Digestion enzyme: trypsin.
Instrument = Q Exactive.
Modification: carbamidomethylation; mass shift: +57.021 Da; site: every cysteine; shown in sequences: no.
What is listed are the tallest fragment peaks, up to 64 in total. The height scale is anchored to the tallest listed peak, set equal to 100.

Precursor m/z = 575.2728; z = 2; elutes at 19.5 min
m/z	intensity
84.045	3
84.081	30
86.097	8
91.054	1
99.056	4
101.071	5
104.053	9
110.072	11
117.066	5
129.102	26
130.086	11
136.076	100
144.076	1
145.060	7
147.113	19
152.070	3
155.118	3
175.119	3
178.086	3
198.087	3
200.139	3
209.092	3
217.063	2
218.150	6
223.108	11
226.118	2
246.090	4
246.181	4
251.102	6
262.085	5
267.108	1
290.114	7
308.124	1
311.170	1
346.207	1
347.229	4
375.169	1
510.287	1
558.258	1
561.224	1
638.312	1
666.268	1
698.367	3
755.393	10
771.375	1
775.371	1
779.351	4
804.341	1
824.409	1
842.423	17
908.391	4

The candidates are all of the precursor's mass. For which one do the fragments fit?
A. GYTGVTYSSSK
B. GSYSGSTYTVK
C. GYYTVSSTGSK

B - GSYSGSTYTVK. How many b and y ions does each candidate match? 2 for A, 9 for B and 1 for C.

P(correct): 0.99
Assigned peaks: {"y(1)": 147.113, "y(2)": 246.181, "y(3)": 347.229, "y(4)": 510.287, "y(6)": 698.367, "y(7)": 755.393, "y(8)": 842.423, "b(2)": 145.060, "b(3)": 308.124, "y(1)-H2O": 129.102, "y(1)-NH3": 130.086, "y(8)-H2O": 824.409, "b(3)-H2O": 290.114, "a(2)": 117.066, "internal-SY-CO": 223.108, "internal-SY": 251.102, "imm. K-NH3": 84.081, "imm. Y": 136.076}